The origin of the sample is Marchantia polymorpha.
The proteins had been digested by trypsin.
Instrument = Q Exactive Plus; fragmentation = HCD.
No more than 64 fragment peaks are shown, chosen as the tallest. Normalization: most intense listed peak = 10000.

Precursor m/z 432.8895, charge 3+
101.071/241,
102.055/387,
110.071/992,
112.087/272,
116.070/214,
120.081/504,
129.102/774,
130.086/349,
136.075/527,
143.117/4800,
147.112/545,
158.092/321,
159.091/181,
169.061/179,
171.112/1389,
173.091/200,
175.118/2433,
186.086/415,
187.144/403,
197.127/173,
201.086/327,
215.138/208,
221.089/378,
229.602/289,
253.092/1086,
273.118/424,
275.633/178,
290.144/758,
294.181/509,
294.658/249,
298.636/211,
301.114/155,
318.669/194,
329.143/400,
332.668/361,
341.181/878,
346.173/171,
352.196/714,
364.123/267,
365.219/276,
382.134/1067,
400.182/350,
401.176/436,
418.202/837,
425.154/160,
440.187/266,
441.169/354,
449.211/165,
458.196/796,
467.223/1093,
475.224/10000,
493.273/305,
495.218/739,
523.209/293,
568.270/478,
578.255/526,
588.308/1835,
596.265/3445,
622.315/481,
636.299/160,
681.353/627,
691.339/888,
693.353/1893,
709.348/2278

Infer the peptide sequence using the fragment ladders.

The neutral mass calculated from the precursor m/z 432.8895 and charge 3+ is 1295.647 Da.

y ladder, starting at 19.018 for water plus a proton, read from the C-terminus:
y1 175.118: +156.100 = R
y2 290.144: +115.026 = D
y3 418.202: +128.058 = Q
y4 475.224: +57.022 = G
y5 588.308: +113.084 = L/I
From the last y ion up to MH+: 708.35 = unidentified residues

b fragments, read from the N-terminus, starting with one proton (1.007):
b2 215.138: +214.131 = a gap consistent with L/I + T
b3 352.196: +137.058 = H
b4 467.223: +115.027 = D
b5 596.265: +129.042 = E
b6 709.348: +113.083 = L/I

Sequence with mass gaps: <214.131>HDELLGQDR. Mass does not tell L from I, so L stands for either.

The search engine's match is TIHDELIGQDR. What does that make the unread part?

214.131: TI, 214.132 by calculation
Whole peptide: calculated 1295.647 Da, measured 1295.647.

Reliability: 99%
Ion assignments: immonium Q (101.071), immonium E (102.055), immonium H (110.071), immonium R-NH3 (112.087), internal IG-CO (143.117), y1-NH3 (158.092), internal IG (171.112), y1 (175.118), internal GQ (186.086), a2 (187.144), b2-H2O (197.127), b2 (215.138), y4-NH3++ (229.602), internal HD (253.092), y2-NH3 (273.118), y2 (290.144), y5++ (294.658), b5++ (298.636), internal GQD (301.114), b6-H2O++ (346.173), b3 (352.196), internal HDE-H2O (364.123), internal HDE (382.134), y3-NH3 (401.176), y3 (418.202), b4-H2O (449.211), y4-NH3 (458.196), b4 (467.223), y4 (475.224), internal IHDE (495.218), a5 (568.270), b5-H2O (578.255), y5 (588.308), b5 (596.265), a6 (681.353), b6-H2O (691.339), b6 (709.348)